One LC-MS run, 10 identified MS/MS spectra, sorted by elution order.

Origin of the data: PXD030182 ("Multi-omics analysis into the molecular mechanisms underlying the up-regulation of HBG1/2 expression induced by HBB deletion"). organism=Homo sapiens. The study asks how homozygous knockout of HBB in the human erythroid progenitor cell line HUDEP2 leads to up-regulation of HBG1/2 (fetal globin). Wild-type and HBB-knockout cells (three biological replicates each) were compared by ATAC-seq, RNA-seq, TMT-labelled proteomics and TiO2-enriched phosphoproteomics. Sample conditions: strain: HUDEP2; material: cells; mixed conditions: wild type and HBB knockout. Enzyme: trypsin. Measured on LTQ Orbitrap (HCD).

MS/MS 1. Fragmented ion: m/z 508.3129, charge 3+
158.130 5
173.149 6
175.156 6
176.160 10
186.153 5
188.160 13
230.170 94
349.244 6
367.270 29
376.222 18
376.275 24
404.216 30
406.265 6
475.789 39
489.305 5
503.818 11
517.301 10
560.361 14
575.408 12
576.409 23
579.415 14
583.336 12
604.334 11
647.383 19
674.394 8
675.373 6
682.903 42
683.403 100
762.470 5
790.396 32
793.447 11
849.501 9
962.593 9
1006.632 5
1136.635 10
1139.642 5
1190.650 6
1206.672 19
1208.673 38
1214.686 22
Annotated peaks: {"376.28": "y1", "367.27": "y2^2", "1006.63": "y5", "503.82": "y5^2", "560.36": "y6^2", "404.22": "b1", "517.30": "b2", "604.33": "b3", "675.37": "b4", "790.40": "b5", "376.22": "a1", "489.31": "a2", "230.17": "intact tag"}
Peptide candidates:
1. [+229.1629]-C[+71.0371]LSADK[+229.1629]K[+229.1629] (confidence 90%)

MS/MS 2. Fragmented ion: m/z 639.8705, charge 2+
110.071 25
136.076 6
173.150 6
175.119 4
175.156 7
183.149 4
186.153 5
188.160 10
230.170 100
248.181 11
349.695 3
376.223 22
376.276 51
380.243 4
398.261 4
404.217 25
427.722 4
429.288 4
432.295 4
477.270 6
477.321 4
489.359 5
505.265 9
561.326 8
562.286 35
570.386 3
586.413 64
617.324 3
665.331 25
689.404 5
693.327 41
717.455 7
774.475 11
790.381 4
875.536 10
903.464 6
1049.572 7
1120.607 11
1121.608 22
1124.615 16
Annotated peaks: {"376.28": "y1", "489.36": "y2", "586.41": "y3", "717.46": "y4", "774.48": "y5", "404.22": "b1", "505.27": "b2", "562.29": "b3", "693.33": "b4", "790.38": "b5", "903.46": "b6", "376.22": "a1", "477.27": "a2", "665.33": "a4", "230.17": "intact tag"}
Peptide candidates:
1. [+229.1629]-C[+71.0371]TGMPIK[+229.1629] (confidence 90%)

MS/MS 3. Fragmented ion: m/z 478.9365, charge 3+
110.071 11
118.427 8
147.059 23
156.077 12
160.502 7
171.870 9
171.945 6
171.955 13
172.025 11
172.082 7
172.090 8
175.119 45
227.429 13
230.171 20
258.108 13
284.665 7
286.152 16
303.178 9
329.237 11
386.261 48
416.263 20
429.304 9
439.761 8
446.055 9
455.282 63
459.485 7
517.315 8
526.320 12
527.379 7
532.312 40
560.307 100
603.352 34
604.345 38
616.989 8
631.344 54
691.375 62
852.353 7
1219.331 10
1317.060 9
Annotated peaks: {"175.12": "y1", "303.18": "y2", "416.26": "y3", "517.32": "y4", "604.35": "y5", "691.38": "y6", "329.24": "b1", "386.26": "b2", "560.31": "b3", "631.34": "b4", "286.15": "y2-17", "532.31": "a3", "603.35": "a4", "230.17": "intact tag"}
Peptide candidates:
1. [+229.1629]-VGC[+71.0371]ALSSTIQR (confidence 90%)

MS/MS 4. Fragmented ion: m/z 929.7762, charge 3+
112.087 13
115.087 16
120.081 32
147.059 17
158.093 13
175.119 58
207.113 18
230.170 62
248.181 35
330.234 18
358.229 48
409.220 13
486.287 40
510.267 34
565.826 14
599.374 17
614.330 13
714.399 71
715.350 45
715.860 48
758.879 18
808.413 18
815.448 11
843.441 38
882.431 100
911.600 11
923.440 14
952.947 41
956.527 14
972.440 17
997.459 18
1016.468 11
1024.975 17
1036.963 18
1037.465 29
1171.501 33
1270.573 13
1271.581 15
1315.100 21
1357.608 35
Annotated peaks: {"175.12": "y1", "409.22": "y3", "510.27": "y4", "882.43": "y8", "997.46": "y9", "1171.50": "y10", "1270.57": "y11", "1357.61": "y12", "972.44": "y17^2", "1036.96": "y18^2", "358.23": "b1", "486.29": "b2", "599.37": "b3", "714.40": "b4", "843.44": "b5", "956.53": "b6", "614.33": "b8^2", "758.88": "b11^2", "808.41": "b12^2", "952.95": "b14^2", "1024.98": "b16^2", "158.09": "y1-17", "1016.47": "b16-17^2", "330.23": "a1", "815.45": "a5", "923.44": "p-18^3", "112.09": "imm. R-17", "120.08": "imm. F", "230.17": "intact tag", "1037.47": "y18^2+i", "1271.58": "y11+i"}
Peptide candidates:
1. [+229.1629]-QQIDELRDSDSVC[+71.0371]DSGVETSFR with an M+1 precursor (confidence 90%)

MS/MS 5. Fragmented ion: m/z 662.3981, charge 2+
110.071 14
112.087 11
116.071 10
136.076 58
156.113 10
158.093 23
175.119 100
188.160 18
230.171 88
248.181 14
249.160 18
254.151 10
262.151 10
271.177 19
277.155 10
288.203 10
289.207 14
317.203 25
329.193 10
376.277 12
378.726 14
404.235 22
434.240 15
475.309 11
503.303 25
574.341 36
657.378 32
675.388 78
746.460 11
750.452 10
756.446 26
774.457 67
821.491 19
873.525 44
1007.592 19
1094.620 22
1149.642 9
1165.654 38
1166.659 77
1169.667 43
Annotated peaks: {"175.12": "y1", "288.20": "y2", "750.45": "y6", "821.49": "y7", "1007.59": "y9", "317.20": "b1", "404.24": "b2", "503.30": "b3", "574.34": "b4", "675.39": "b5", "774.46": "b6", "873.53": "b7", "158.09": "y1-17", "271.18": "y2-17", "434.24": "y3-17", "657.38": "b5-18", "756.45": "b6-18", "289.21": "a1", "475.31": "a3", "746.46": "a6", "249.16": "internal-YL-28", "277.16": "internal-YL", "112.09": "imm. R-17", "136.08": "imm. Y", "230.17": "intact tag"}
Peptide candidates:
1. (+229.16)-SSVATVVYLR (confidence 99%)
Elemental formula: C57[13C]4H103N14[15N]O17 | Intensity explained: 72%

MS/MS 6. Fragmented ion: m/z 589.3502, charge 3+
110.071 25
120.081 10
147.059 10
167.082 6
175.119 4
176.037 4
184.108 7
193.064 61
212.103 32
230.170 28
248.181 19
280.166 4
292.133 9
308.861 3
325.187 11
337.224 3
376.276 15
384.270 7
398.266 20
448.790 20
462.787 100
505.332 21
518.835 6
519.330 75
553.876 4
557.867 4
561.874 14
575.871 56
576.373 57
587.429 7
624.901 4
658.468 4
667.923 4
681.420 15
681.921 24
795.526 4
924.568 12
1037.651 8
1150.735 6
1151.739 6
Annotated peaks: {"193.06": "y1", "292.13": "y2", "587.43": "b1", "658.47": "b2", "795.53": "b3", "398.27": "b3^2", "924.57": "b4", "462.79": "b4^2", "1037.65": "b5", "519.33": "b5^2", "1150.74": "b6", "575.87": "b6^2", "681.42": "b8^2", "184.11": "internal-PN-28", "212.10": "internal-PN", "325.19": "internal-LPN", "110.07": "imm. H", "230.17": "intact tag", "576.37": "b6^2+i", "681.92": "b8^2+i", "1151.74": "b6+i"}
Peptide candidates:
1. [+229.1629]-K[+229.1629]AHEILPNLVC[+71.0371] (confidence 90%)

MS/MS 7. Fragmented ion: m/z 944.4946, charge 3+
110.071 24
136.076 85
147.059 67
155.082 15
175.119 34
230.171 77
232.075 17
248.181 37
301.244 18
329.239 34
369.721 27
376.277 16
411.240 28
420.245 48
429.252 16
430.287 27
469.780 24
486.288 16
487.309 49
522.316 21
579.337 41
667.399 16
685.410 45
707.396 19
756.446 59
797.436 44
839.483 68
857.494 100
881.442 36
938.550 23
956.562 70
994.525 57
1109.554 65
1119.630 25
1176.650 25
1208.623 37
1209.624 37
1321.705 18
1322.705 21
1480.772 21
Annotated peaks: {"175.12": "y1", "522.32": "y4", "579.34": "y5", "707.40": "y6", "881.44": "y7", "994.53": "y8", "1109.55": "y9", "1208.62": "y10", "1321.71": "y11", "329.24": "b1", "430.29": "b2", "487.31": "b3", "685.41": "b5", "756.45": "b6", "857.49": "b7", "956.56": "b8", "1119.63": "b9", "1176.65": "b10", "667.40": "b5-18", "839.48": "b7-18", "938.55": "b8-18", "301.24": "a1", "155.08": "internal-GP", "232.08": "internal-GC[+71.0371]", "110.07": "imm. H", "136.08": "imm. Y", "230.17": "intact tag", "1209.62": "y10+i", "1322.71": "y11+i"}
Peptide candidates:
1. [+229.1629]-VTGPTATVYGC[+71.0371]GTLVDLC[+71.0371]QGPHLR with an M+2 precursor (confidence 90%)

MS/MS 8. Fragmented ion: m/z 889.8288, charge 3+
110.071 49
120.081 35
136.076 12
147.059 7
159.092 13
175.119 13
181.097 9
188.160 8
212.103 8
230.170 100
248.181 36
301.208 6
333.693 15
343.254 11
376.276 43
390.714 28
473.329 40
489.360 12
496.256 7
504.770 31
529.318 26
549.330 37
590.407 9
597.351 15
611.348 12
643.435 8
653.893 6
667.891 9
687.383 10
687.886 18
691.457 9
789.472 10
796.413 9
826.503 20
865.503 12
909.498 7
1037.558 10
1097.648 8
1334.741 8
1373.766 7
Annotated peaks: {"376.28": "y1", "489.36": "y2", "590.41": "y3", "691.46": "y4", "865.50": "y5", "1097.65": "b7", "549.33": "b7^2", "1373.77": "b9", "687.38": "b9^2", "120.08": "imm. F", "230.17": "intact tag", "687.89": "b9^2+i"}
Peptide candidates:
1. [+229.1629]-RIELIQDFEMPTVC[+71.0371]TTIK[+229.1629] with an M+1 precursor (confidence 90%)

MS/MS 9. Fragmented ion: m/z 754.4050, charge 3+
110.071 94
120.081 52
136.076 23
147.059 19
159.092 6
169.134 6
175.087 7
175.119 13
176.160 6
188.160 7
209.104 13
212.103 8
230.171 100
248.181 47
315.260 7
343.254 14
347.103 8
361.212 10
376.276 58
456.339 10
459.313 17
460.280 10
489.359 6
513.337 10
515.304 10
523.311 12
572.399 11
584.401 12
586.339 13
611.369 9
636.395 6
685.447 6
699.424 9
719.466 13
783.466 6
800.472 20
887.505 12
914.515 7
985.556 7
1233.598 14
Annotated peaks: {"376.28": "y1", "523.31": "y2", "636.40": "y3", "783.47": "y4", "343.25": "b1", "456.34": "b2", "584.40": "b4", "685.45": "b5", "800.47": "b6", "887.51": "b7", "1233.60": "b10", "459.31": "y2-64", "572.40": "y3-64", "719.47": "y4-64", "315.26": "a1", "347.10": "internal-C[+71.0371]GD", "120.08": "imm. F", "230.17": "intact tag"}
Peptide candidates:
1. [+229.1629]-IIGATDSC[+71.0371]GDLMFLM[+15.9949]K[+229.1629] with an M+1 precursor (confidence 90%)

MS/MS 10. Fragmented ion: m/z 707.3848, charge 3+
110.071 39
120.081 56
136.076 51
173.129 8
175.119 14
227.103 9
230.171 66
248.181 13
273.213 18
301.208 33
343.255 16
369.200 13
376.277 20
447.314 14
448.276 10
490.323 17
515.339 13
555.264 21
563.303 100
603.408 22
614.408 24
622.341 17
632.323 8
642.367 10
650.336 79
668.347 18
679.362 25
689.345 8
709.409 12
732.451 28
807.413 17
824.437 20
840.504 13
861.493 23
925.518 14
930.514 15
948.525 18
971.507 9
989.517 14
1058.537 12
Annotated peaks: {"175.12": "y1", "369.20": "y3", "555.26": "y5", "668.35": "y6", "824.44": "y8", "971.51": "y9", "1058.54": "y10", "343.26": "b1", "490.32": "b2", "603.41": "b3", "732.45": "b4", "861.49": "b5", "948.53": "b6", "650.34": "y6-18", "807.41": "y8-17", "930.51": "b6-18", "110.07": "imm. H", "120.08": "imm. F", "230.17": "intact tag"}
Peptide candidates:
1. (+229.16)-IFLEESLSFGVLGEHGR with an M+1 precursor (confidence 99%)
Elemental formula: C94[13C]4H152N23[15N]O28 | Intensity explained: 54%